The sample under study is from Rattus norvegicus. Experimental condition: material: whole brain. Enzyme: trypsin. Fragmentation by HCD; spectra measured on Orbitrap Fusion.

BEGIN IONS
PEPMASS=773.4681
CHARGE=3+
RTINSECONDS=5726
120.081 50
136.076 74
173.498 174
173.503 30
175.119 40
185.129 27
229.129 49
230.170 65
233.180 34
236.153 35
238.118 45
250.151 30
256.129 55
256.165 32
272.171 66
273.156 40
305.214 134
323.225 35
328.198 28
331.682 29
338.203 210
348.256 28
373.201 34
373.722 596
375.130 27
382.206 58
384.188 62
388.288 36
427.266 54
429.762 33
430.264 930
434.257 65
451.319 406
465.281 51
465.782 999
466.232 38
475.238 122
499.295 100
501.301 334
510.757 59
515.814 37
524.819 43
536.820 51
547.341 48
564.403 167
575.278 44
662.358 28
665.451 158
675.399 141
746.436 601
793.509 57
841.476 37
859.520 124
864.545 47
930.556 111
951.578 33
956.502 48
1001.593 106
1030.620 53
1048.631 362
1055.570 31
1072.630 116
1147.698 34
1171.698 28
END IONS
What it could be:
- [TMTpro]-ELQALAAAVVPSAQTLK[TMTpro] (prob. 0.99)
PTMs: a TMTpro tag on the N-terminus and a TMTpro tag on K17
Chemical formula: C92[13C]14H182N22[15N]4O30
Monoisotopic mass: 2317.3866 Da
Matched intensity: 39%
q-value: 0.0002
Neutral mass: 2317.382 Da
Stretches of unproven order: none
Annotation: internal PSA-H2O 238.118; internal PSA 256.129; internal ALA 256.165; tag ion 305.214; internal PSAQ 384.188; b1 434.257; y1 451.319; y7-H2O 2+ 515.814; y7 2+ 524.819; b2 547.341; y2 564.403; y3 665.451; b3 675.399; b4 746.436; y4 793.509; b5 859.520; y5 864.545; b6 930.556; y6 951.578; b7 1001.593; y7-H2O 1030.620; y7 1048.631; b8 1072.630; y8 1147.698; b9 1171.698